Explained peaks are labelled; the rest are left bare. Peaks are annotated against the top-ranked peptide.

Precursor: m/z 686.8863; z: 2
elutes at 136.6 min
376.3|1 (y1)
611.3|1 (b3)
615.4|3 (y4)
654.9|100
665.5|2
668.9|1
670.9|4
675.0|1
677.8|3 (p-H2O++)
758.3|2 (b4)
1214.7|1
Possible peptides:
1) (+229.16)-SFFM(+15.99)PAAK(+229.16), probability 0.80

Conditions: This one is from Rattus norvegicus. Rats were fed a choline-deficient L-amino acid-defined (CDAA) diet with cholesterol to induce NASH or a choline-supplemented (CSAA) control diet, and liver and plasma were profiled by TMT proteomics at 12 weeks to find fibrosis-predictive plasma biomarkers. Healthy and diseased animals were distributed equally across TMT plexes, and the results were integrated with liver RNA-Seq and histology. Conditions of this sample: strain: Han Wistar (RjHan:WI); time: 12 weeks on diet; diet: CDAA and CSAA animals mixed in one TMT plex. Enzyme: trypsin. Acquisition details: instrument Orbitrap Fusion Lumos, fragmentation CID. Fragment tolerance: 0.5 m/z.